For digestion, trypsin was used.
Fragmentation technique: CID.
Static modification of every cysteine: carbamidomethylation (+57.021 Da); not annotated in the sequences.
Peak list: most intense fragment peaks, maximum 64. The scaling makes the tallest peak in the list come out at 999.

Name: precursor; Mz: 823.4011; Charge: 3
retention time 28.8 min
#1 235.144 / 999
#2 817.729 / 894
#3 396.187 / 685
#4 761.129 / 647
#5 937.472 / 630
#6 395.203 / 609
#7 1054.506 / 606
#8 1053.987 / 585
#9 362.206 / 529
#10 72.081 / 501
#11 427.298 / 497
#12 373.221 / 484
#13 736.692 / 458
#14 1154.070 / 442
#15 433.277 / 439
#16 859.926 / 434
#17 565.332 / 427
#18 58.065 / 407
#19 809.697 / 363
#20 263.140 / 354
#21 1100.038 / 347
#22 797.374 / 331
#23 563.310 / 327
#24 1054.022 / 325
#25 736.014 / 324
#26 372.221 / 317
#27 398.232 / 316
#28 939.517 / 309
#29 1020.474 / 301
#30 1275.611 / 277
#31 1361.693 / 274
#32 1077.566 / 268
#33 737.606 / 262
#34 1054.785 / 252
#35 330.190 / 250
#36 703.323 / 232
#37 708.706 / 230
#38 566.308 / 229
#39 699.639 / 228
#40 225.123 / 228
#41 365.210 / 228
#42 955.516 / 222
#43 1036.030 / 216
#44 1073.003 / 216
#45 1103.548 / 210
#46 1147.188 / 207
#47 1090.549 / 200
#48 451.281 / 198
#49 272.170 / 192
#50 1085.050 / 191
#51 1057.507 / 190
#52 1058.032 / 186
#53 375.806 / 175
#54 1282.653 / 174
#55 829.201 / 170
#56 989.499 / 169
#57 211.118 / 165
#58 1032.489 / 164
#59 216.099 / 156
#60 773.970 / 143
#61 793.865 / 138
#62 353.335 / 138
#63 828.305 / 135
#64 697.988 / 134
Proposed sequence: not identified